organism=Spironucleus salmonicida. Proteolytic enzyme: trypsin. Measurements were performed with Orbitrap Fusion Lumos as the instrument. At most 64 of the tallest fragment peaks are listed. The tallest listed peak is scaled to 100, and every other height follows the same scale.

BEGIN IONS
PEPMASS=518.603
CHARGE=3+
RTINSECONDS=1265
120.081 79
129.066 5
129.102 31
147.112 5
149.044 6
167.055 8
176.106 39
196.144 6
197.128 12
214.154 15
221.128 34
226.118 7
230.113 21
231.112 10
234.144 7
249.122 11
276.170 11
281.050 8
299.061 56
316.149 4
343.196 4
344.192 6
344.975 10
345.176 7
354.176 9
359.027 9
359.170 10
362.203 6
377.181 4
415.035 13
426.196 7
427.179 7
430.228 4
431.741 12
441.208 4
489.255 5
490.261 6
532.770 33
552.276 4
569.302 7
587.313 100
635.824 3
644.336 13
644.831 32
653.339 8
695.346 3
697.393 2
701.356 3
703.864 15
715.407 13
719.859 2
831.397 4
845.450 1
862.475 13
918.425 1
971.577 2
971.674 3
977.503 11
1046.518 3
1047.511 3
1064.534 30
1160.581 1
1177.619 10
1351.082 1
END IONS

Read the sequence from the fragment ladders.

Converting the precursor at m/z 518.603 (3+) to neutral mass gives 1552.787 Da.

y ions read from the C-terminal end; the starting point is water plus a proton (19.018):
y1 147.112: +128.094 = K
y2 234.144: +87.032 = S
y3 362.203: +128.059 = Q
y5 587.313: +225.110 = perhaps P + Q (order unknown)
y6 715.407: +128.094 = K
y7 862.475: +147.068 = F
y8 977.503: +115.028 = D
y10 1177.619: +200.116 = perhaps L/I + S, or T + V (order unknown)
Final y -> MH+: 376.18 = a gap, left open

b ions in order from the N-terminus, measured from a proton (1.007):
b2 249.122: +248.115 = perhaps F + T (order unknown)
b3 377.181: +128.059 = Q
b4 490.261: +113.080 = L/I
b? 1064.534: +574.273 = a gap, left open

b 490.261 plus y 977.503 differs from the neutral mass plus two protons by 87.04 = S
b 1064.534 plus y 587.313 differs from the neutral mass plus two protons by 97.05 = P
b 1064.534 plus y 362.203 differs from the neutral mass plus two protons by 128.06 = Q

That gives [gap 248.115]QLSDFKPQQSK; these steps do not settle the rest. I and L are not distinguished.

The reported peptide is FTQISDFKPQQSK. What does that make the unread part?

FT weighs 248.116, for the gap of 248.115.
Peptide mass: 1552.789 Da (calculated).

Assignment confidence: 99%
Explained peaks:
- y(1), 147.112
- y(2), 234.144
- y(3), 362.203
- y(5), 587.313
- y(6), 715.407
- y(7), 862.475
- y(7)^2, 431.741
- y(8), 977.503
- y(8)^2, 489.255
- y(10), 1177.619
- y(11)^2, 653.339
- y(12)^2, 703.864
- b(2), 249.122
- b(3), 377.181
- b(4), 490.261
- b(9), 1064.534
- b(9)^2, 532.770
- y(1)-18, 129.102
- y(3)-18, 344.192
- y(3)-17, 345.176
- y(5)-18, 569.302
- y(6)-18, 697.393
- y(7)-17, 845.450
- y(10)-17, 1160.581
- y(11)-18^2, 644.336
- y(11)-17^2, 644.831
- b(2)-18, 231.112
- b(3)-18, 359.170
- b(9)-18, 1046.518
- b(9)-17, 1047.511
- b(12)-18^2, 695.346
- a(2), 221.128
- internal-PQ, 226.118
- internal-TQ, 230.113
- internal-FK, 276.170
- internal-ISD, 316.149
- internal-TQI, 343.196
- internal-PQQ, 354.176
- internal-TQIS, 430.228
- internal-PQQS, 441.208
- Imm-F, 120.081